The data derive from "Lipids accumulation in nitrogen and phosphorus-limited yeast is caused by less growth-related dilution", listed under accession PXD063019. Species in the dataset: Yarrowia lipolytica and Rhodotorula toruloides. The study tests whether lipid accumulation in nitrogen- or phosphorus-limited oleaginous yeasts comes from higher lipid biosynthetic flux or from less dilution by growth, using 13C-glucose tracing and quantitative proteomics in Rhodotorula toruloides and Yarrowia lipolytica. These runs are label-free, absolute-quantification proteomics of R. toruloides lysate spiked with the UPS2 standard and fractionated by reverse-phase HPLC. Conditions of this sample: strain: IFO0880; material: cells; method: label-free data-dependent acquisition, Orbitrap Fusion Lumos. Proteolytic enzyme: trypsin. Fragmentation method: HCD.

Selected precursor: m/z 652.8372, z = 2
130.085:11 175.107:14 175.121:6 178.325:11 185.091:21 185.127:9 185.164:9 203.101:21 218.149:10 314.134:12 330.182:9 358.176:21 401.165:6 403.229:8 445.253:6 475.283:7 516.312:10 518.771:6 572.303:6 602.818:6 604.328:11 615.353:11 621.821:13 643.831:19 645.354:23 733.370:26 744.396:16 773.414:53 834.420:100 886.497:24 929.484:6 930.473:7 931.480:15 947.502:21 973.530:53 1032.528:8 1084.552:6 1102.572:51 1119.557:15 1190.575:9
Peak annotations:
mz,ion
175.107,a2
175.121,y1
185.091,b2-H2O
203.101,b2
314.134,b3-H2O
401.165,b4-H2O
403.229,y3
516.312,y4
643.831,parent-H2O^2+
645.354,y5
773.414,y6
886.497,y7
973.530,y8
1084.552,y9-H2O
1102.572,y9
Shortlist:
1. TTESLQELVER (confidence 0.99)
PTMs: none; Elemental formula: C54H93N15O22; Bonds covered: 8 of 10; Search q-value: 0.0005; Order taken from the database: V9-E10
Further peaks fit a co-eluting peptide: IASTWEGIQAAR, 2+, precursor 651.84. Ions: b2 185.127, y4 445.253, y6 615.353, y7 744.396, y8 930.473